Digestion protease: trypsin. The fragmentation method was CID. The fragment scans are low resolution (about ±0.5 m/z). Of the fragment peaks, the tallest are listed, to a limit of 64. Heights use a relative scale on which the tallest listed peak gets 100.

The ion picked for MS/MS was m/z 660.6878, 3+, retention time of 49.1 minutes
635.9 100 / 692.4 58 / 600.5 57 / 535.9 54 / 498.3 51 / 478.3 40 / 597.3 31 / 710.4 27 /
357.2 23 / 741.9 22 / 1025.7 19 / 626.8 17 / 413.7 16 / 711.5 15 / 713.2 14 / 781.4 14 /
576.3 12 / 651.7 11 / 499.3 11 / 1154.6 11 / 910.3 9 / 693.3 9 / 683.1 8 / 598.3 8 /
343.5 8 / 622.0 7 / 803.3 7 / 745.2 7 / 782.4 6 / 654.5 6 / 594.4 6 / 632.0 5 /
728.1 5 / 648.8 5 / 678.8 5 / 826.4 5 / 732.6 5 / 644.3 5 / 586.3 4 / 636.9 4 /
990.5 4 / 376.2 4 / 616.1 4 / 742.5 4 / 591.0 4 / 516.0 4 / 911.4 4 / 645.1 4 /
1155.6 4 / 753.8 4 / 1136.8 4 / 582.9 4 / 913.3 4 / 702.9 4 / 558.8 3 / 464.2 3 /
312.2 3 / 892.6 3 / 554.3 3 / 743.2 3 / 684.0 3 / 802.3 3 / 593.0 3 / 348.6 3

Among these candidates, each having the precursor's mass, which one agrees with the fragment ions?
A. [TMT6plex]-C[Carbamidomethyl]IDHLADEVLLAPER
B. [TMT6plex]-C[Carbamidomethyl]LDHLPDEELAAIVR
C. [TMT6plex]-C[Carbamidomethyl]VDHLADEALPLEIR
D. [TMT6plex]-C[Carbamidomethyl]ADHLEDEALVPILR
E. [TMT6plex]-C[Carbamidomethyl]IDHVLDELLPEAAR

Selected: D, [TMT6plex]-C[Carbamidomethyl]ADHLEDEALVPILR. The counts of b and y ions that match are 1 for A, 0 for B, 1 for C, 19 for D and 0 for E.

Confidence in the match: 0.99
Marked peaks:
ion	m/z
b4^2	357.2
b5^2	413.7
b6^2	478.3
y4	498.3
y4 isotope	499.3
b7^2	535.9
b3	576.3
y5	597.3
y5 isotope	598.3
b8^2	600.5
b9-18^2	626.8
b9^2	635.9
b10^2 or y6-18	692.4
y12^2	702.9
y6	710.4
y6 isotope	711.5
b4	713.2
b11^2	741.9
y7	781.4
y7 isotope	782.4
b5	826.4
y10	1154.6
y10 isotope	1155.6